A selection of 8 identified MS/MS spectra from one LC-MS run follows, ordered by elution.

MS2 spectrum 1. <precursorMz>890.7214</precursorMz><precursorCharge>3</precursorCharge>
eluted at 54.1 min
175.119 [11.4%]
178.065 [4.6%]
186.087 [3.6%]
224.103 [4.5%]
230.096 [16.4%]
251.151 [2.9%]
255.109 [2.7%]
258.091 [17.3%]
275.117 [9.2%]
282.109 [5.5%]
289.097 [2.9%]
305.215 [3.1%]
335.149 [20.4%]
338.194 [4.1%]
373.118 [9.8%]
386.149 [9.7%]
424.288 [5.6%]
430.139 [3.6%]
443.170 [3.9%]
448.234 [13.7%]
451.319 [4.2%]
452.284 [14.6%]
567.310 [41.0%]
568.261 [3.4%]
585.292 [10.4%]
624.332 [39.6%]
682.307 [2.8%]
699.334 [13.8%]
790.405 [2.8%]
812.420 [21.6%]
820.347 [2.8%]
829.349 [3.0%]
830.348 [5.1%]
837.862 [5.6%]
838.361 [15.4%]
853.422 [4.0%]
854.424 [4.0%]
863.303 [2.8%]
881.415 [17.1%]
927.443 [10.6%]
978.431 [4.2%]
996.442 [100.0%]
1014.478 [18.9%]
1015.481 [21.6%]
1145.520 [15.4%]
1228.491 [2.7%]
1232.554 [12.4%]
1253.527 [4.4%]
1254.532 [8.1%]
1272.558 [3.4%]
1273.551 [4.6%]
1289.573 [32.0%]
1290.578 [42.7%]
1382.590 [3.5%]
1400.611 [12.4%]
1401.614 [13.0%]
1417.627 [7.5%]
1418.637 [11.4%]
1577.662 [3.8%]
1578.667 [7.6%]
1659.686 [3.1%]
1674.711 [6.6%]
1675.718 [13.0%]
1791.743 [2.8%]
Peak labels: 175.119 = y1 +R; 335.149 = y2 +C(cam); 448.234 = y3 +I; 585.292 = y4 +H; 699.334 = y5 +N; 812.420 = y6 +L; 927.443 = y7 +D; 1014.478 = y8 +S; 1145.520 = y9 +M; 1232.554 = y10 +S; 1289.573 = y11 +G; 1417.627 = y12 +Q; 1577.662 = y13 +C(cam); 1674.711 = y14 +P; 837.862 = y14++; 452.284 = b1 +(tmtpro)-F; 567.310 = b2 +D; 624.332 = b3 +G; 881.415 = b5 +PC(cam); 996.442 = b6 +D; 1253.527 = b8 +PC(cam); 568.261 = y4-NH3; 682.307 = y5-NH3; 1272.558 = y11-NH3; 1400.611 = y12-NH3; 829.349 = y14-NH3++; 978.431 = b6-H2O; 424.288 = a1; 853.422 = a5; 186.087 = int(QG); 230.096 = int(PC(cam)-CO); 251.151 = int(HI); 258.091 = int(PC(cam)); 289.097 = int(C(cam)Q); 373.118 = int(PC(cam)D); 386.149 = int(PC(cam)Q); 430.139 = int(DGPC(cam)); 443.170 = int(PC(cam)QG); 305.215 = intact tag; 854.424 = a5 isotope; 1015.481 = y8 isotope; 1273.551 = y11-NH3 isotope; 1290.578 = y11 isotope; 1401.614 = y12-NH3 isotope; 1418.637 = y12 isotope; 1675.718 = y14 isotope
Best match: (tmtpro)-FDGPC(cam)DPC(cam)QGSMSDLNHIC(cam)R [0.99]
Calculated mass: 2669.1416 Da; Precursor error: +0.3 ppm; Protein: Agrin (Agrn, A2ASQ1); Organism: Mus musculus

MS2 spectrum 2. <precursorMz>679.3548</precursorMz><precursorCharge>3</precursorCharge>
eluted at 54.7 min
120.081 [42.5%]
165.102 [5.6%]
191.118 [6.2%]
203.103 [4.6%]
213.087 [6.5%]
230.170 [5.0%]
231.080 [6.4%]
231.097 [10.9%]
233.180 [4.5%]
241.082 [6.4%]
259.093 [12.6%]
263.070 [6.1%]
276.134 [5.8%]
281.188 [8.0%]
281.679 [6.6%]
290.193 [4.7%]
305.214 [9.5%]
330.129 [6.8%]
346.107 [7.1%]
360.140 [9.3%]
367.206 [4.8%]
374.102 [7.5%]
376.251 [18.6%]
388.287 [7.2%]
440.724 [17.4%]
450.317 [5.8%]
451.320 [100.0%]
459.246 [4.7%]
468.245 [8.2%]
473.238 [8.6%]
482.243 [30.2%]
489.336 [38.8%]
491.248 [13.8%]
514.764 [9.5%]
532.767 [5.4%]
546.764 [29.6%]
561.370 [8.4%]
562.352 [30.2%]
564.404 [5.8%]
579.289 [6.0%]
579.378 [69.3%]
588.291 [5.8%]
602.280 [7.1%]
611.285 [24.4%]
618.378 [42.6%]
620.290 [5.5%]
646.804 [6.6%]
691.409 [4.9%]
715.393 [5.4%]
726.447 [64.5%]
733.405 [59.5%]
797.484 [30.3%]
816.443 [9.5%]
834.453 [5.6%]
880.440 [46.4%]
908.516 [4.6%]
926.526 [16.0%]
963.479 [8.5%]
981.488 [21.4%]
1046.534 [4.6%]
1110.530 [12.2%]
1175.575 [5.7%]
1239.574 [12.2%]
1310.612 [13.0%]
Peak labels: 451.320 = y1 +K(tmtpro); 579.378 = y2 +Q; 290.193 = y2++; 726.447 = y3 +F; 797.484 = y4 +A; 926.526 = y5 +E; 376.251 = b1 +(tmtpro)-A; 489.336 = b2 +I; 618.378 = b3 +E; 733.405 = b4 +D; 880.440 = b5 +M(ox); 981.488 = b6 +T; 1110.530 = b7 +E; 1239.574 = b8 +E; 1310.612 = b9 +A; 561.370 = y2-H2O; 562.352 = y2-NH3; 281.679 = y2-NH3++; 908.516 = y5-H2O; 715.393 = b4-H2O; 816.443 = b5-CH4SO; 963.479 = b6-H2O; 1046.534 = b7-CH4SO; 1175.575 = b8-CH4SO; 203.103 = int(TE-CO); 213.087 = int(TE-H2O); 231.097 = int(TE); 241.082 = int(EE-H2O); 259.093 = int(EE); 263.070 = int(DM(ox)); 276.134 = int(FQ); 330.129 = int(EEA); 360.140 = int(TEE); 120.081 = imm. F; 305.214 = intact tag
Best match: (tmtpro)-AIEDM(ox)TEEAFQK(tmtpro) [0.99]
Calculated mass: 2035.0429 Da; Precursor error: -0.2 ppm; Protein: Insulin-degrading enzyme (Ide, Q9JHR7); Organism: Mus musculus

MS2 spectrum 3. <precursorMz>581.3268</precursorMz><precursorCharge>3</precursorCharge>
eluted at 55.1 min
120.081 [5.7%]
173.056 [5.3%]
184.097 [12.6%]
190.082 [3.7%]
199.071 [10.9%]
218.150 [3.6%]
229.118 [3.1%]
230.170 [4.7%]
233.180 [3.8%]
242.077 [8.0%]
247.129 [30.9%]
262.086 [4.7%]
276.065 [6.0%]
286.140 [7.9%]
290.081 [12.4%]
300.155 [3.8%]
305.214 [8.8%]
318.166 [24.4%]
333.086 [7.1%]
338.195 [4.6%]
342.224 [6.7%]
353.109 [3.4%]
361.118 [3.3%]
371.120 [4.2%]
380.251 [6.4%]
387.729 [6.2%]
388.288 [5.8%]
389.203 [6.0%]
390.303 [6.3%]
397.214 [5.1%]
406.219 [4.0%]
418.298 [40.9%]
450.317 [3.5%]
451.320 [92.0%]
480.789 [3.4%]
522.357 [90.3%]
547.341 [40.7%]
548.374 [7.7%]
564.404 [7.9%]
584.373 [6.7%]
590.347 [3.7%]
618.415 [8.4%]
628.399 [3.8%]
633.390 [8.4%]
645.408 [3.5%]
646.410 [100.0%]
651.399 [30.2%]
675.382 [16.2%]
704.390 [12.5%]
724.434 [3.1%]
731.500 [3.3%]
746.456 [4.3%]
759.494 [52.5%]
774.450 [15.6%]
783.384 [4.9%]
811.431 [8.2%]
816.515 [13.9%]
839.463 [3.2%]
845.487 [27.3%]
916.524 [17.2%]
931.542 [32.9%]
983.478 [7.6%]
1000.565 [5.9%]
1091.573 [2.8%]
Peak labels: 451.320 = y1 +K(tmtpro); 522.357 = y2 +A; 651.399 = y3 +E; 811.431 = y4 +C(cam); 406.219 = y4++; 983.478 = y6 +GD; 418.298 = b1 +(tmtpro)-I; 547.341 = b2 +E; 646.410 = b3 +V; 759.494 = b4 +I; 816.515 = b5 +G; 931.542 = b6 +D; 1091.573 = b7 +C(cam); 633.390 = y3-H2O; 397.214 = y4-H2O++; 628.399 = b3-H2O; 390.303 = a1; 618.415 = a3; 731.500 = a4; 173.056 = int(GD); 229.118 = int(EV); 262.086 = int(C(cam)E-CO); 276.065 = int(DC(cam)); 286.140 = int(IGD); 290.081 = int(C(cam)E); 333.086 = int(GDC(cam)); 361.118 = int(C(cam)EA); 305.214 = intact tag
Best match: (tmtpro)-IEVIGDC(cam)EAK(tmtpro) [0.99]
Calculated mass: 1740.9577 Da; Precursor error: +0.5 ppm; Protein: Asparaginyl-tRNA synthetase (Nars2, Q8BGV0); Organism: Mus musculus

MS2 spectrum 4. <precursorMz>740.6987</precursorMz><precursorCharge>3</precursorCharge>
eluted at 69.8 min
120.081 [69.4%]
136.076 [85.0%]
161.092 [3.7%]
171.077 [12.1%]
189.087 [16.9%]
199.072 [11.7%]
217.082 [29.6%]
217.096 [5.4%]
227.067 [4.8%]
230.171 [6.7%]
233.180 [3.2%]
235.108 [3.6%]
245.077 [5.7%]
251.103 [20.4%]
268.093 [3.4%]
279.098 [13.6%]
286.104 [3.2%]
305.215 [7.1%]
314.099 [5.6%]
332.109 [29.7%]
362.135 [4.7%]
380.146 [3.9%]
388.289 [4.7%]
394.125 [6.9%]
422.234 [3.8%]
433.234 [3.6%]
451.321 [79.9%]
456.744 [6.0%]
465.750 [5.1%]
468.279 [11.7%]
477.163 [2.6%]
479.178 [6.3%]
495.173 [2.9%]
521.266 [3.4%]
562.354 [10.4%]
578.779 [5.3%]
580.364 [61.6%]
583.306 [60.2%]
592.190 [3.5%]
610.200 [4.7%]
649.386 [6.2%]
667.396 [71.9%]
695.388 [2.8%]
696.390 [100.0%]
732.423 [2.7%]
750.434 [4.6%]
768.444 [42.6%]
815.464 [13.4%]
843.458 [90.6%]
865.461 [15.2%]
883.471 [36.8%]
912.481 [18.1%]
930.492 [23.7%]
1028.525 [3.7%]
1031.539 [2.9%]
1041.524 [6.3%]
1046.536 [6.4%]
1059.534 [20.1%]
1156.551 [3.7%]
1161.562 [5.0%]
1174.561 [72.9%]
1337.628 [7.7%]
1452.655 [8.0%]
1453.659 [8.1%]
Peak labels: 451.321 = y1 +K(tmtpro); 580.364 = y2 +E; 667.396 = y3 +S; 768.444 = y4 +T; 883.471 = y5 +D; 1046.536 = y6 +Y; 1161.562 = y7 +D; 468.279 = b1 +(tmtpro)-Y; 583.306 = b2 +D; 696.390 = b3 +L; 843.458 = b4 +F; 930.492 = b5 +S; 1059.534 = b6 +E; 1174.561 = b7 +D; 1337.628 = b8 +Y; 1452.655 = b9 +D; 562.354 = y2-H2O; 649.386 = y3-H2O; 750.434 = y4-H2O; 865.461 = y5-H2O; 433.234 = y5-H2O++; 1028.525 = y6-H2O; 912.481 = b5-H2O; 1041.524 = b6-H2O; 1156.551 = b7-H2O; 815.464 = a4; 1031.539 = a6; 161.092 = int(TS-CO); 171.077 = int(TS-H2O); 189.087 = int(TS); 199.072 = int(SE-H2O); 217.082 = int(SE); 217.096 = int(FS-H2O); 227.067 = int(ED-H2O); 235.108 = int(FS); 245.077 = int(ED); 251.103 = int(DY-CO); 279.098 = int(DY); 314.099 = int(SED-H2O); 332.109 = int(SED); 362.135 = int(YDT-H2O); 380.146 = int(YDT); 394.125 = int(DYD); 479.178 = int(FSED); 495.173 = int(SEDY); 120.081 = imm. F; 136.076 = imm. Y; 305.215 = intact tag; 1453.659 = b9 isotope
Best match: (tmtpro)-YDLFSEDYDTSEK(tmtpro) [0.99]
Calculated mass: 2219.0767 Da; Precursor error: -1.1 ppm; Protein: Synaptojanin-1 (Synj1, Q8CHC4); Organism: Mus musculus

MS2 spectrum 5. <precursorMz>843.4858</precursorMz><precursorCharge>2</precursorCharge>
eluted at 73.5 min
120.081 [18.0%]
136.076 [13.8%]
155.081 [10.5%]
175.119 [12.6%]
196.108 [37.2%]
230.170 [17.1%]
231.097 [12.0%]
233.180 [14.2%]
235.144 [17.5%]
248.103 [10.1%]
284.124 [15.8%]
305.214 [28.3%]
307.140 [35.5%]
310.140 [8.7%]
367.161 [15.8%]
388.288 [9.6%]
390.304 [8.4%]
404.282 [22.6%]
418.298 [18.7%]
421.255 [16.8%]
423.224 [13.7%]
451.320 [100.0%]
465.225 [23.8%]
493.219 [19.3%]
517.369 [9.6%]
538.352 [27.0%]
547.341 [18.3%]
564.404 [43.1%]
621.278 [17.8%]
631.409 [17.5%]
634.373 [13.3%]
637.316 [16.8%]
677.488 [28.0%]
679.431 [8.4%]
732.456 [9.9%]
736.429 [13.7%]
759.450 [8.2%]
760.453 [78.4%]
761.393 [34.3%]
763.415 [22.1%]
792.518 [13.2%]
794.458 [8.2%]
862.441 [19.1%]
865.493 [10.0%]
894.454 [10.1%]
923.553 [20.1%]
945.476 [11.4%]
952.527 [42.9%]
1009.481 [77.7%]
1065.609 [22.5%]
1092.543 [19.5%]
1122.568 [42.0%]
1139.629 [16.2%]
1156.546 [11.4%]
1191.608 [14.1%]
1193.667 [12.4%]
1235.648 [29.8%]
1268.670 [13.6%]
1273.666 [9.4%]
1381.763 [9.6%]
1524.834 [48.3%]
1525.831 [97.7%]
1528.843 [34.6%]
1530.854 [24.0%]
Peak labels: 451.320 = y1 +K(tmtpro); 564.404 = y2 +L; 677.488 = y3 +I; 792.518 = y4 +D; 923.553 = y5 +M; 1139.629 = y7 +SE; 1268.670 = y8 +E; 418.298 = b1 +(tmtpro)-L; 547.341 = b2 +E; 634.373 = b3 +S; 763.415 = b4 +E; 894.454 = b5 +M; 1009.481 = b6 +D; 1122.568 = b7 +I; 1235.648 = b8 +L; 390.304 = a1; 305.214 = intact tag
Best match: (tmtpro)-LESEMDILK(tmtpro) [0.99]
Calculated mass: 1684.9567 Da; Precursor error: +0.2 ppm; Protein: RAB11-binding protein RELCH (Relch, Q148V7); Organism: Mus musculus

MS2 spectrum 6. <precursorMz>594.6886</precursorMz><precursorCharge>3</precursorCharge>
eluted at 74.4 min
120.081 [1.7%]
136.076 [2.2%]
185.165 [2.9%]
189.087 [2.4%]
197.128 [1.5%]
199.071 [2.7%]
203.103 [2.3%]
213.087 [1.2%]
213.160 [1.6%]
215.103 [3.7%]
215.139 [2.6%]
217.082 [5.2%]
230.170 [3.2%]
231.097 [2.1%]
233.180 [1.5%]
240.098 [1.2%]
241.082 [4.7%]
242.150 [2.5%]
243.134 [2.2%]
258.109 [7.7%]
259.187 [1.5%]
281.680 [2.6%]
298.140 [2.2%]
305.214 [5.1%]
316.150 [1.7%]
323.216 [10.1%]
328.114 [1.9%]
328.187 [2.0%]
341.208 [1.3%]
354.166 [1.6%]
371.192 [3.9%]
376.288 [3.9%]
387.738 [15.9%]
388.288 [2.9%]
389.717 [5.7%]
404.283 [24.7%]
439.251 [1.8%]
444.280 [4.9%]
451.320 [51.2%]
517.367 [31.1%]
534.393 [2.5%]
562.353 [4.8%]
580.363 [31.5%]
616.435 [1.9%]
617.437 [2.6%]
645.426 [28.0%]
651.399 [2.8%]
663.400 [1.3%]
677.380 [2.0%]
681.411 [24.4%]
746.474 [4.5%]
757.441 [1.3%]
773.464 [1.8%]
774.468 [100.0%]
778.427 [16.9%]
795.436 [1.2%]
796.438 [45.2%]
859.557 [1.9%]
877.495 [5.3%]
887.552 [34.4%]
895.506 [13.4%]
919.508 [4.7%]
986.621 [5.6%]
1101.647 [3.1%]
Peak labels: 451.320 = y1 +K(tmtpro); 580.363 = y2 +E; 681.411 = y3 +T; 341.208 = y3++; 796.438 = y4 +D; 895.506 = y5 +V; 404.283 = b1 +(tmtpro)-V; 517.367 = b2 +I; 645.426 = b3 +Q; 774.468 = b4 +E; 887.552 = b5 +L; 986.621 = b6 +V; 1101.647 = b7 +D; 562.353 = y2-H2O; 281.680 = y2-H2O++; 663.400 = y3-H2O; 778.427 = y4-H2O; 389.717 = y4-H2O++; 877.495 = y5-H2O; 439.251 = y5-H2O++; 757.441 = b4-NH3; 376.288 = a1; 617.437 = a3; 746.474 = a4; 859.557 = a5; 185.165 = int(LV-CO); 189.087 = int(DT-CO); 199.071 = int(DT-H2O); 203.103 = int(TE-CO); 213.087 = int(TE-H2O); 213.160 = int(LV); 215.103 = int(VD); 215.139 = int(EL-CO); 217.082 = int(DT); 231.097 = int(TE); 240.098 = int(QE-H2O); 242.150 = int(IQ); 243.134 = int(EL); 258.109 = int(QE); 298.140 = int(VDT-H2O); 316.150 = int(VDT); 328.187 = int(LVD); 371.192 = int(IQE); 305.214 = intact tag
Best match: (tmtpro)-VIQELVDTEK(tmtpro) [0.99]
Calculated mass: 1781.0432 Da; Precursor error: +0.5 ppm; Protein: Rho guanine nucleotide exchange factor TIAM2 (Tiam2, Q6ZPF3); Organism: Mus musculus

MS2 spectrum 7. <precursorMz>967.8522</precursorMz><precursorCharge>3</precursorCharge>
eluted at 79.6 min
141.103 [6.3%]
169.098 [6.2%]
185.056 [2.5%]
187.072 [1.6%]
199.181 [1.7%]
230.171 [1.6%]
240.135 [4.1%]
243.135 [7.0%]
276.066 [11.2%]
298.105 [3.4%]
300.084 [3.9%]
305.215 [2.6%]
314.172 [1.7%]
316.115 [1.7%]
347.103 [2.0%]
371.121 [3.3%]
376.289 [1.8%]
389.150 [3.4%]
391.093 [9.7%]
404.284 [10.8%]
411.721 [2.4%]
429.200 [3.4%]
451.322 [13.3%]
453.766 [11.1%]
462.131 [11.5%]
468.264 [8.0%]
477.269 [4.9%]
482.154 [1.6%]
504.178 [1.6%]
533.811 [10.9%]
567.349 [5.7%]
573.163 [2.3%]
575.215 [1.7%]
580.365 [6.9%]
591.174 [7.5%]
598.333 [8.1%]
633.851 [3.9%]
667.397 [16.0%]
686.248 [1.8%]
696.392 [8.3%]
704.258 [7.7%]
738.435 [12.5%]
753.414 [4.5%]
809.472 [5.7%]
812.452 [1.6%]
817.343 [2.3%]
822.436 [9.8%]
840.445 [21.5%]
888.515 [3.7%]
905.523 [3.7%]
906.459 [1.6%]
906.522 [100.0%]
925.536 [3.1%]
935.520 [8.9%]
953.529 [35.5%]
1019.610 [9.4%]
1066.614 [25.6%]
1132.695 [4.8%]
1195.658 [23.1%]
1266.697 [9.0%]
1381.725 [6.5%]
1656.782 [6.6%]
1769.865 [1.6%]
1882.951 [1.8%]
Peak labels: 451.322 = y1 +K(tmtpro); 580.365 = y2 +E; 667.397 = y3 +S; 738.435 = y4 +A; 809.472 = y5 +A; 906.522 = y6 +P; 453.766 = y6++; 1019.610 = y7 +I; 1132.695 = y8 +L; 404.284 = b1 +(tmtpro)-V; 567.349 = b2 +Y; 696.392 = b3 +E; 753.414 = b4 +G; 840.445 = b5 +S; 953.529 = b6 +I; 1066.614 = b7 +L; 1195.658 = b8 +E; 1266.697 = b9 +A; 1381.725 = b10 +D; 1656.782 = b12 +C(cam)D; 1769.865 = b13 +I; 1882.951 = b14 +L; 888.515 = y6-H2O; 822.436 = b5-H2O; 935.520 = b6-H2O; 376.289 = a1; 812.452 = a5; 925.536 = a6; 141.103 = int(PA-CO); 169.098 = int(PA); 187.072 = int(EG); 240.135 = int(PAA); 243.135 = int(LE); 276.066 = int(DC(cam)); 298.105 = int(EAD-H2O); 314.172 = int(LEA); 316.115 = int(EAD); 347.103 = int(ADC(cam)); 389.150 = int(C(cam)DI); 391.093 = int(DC(cam)D); 429.200 = int(LEAD); 462.131 = int(ADC(cam)D); 504.178 = int(DC(cam)DI); 305.215 = intact tag
Best match: (tmtpro)-VYEGSILEADC(cam)DILIPAASEK(tmtpro) [0.99]
Calculated mass: 2900.5338 Da; Precursor error: +0.3 ppm; Protein: Glutamate dehydrogenase 1, mitochondrial (Glud1, P26443); Organism: Mus musculus

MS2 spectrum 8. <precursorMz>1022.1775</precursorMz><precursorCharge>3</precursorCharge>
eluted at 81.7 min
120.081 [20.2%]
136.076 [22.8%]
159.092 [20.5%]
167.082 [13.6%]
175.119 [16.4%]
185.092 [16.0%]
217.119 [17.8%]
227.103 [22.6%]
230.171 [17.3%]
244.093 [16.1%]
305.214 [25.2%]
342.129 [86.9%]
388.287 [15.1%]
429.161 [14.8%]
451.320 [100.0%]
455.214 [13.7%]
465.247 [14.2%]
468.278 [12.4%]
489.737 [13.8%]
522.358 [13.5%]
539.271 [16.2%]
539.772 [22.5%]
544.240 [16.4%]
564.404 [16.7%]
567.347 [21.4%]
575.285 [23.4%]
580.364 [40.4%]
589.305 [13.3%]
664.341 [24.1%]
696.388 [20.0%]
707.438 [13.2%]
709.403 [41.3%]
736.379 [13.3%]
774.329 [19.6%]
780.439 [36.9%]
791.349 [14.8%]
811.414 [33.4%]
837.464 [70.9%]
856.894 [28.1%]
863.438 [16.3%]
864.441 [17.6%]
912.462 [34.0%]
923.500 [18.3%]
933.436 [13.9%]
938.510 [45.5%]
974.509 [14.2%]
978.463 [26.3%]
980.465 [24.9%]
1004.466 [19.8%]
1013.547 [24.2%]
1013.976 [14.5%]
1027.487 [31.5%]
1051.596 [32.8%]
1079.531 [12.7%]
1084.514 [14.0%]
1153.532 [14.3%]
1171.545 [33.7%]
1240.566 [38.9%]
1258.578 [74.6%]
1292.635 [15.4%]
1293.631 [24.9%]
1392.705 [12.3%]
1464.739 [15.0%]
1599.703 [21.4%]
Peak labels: 451.320 = y1 +K(tmtpro); 580.364 = y2 +E; 709.403 = y3 +E; 780.439 = y4 +A; 837.464 = y5 +G; 938.510 = y6 +T; 1051.596 = y7 +L; 468.278 = b1 +(tmtpro)-Y; 567.347 = b2 +V; 696.388 = b3 +E; 811.414 = b4 +D; 912.462 = b5 +T; 1027.487 = b6 +D; 1084.514 = b7 +G; 1171.545 = b8 +S; 1258.578 = b9 +S; 1599.703 = b12 +PED; 1153.532 = b8-H2O; 1240.566 = b9-H2O; 167.082 = int(SP-H2O); 185.092 = int(SP); 227.103 = int(PE); 342.129 = int(PED); 429.161 = int(SPED); 455.214 = int(PEDL); 136.076 = imm. Y; 305.214 = intact tag
Best match: (tmtpro)-YVEDTDGSSPEDLMAVLTGAEEK(tmtpro) [0.99]
Calculated mass: 3063.5091 Da; Precursor error: +0.5 ppm; Protein: Reticulon-3 (Rtn3, Q9ES97); Organism: Mus musculus

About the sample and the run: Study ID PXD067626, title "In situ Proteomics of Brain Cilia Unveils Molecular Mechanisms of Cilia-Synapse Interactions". Taxon: Mus musculus. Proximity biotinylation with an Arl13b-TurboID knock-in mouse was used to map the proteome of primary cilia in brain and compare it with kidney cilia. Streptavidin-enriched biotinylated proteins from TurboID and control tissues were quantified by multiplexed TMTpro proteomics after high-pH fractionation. Recorded for this sample: extract: streptavidin-enriched biotinylated proteins; fraction: fraction 4. Proteins were proteolysed with trypsin. Fragmentation technique: HCD.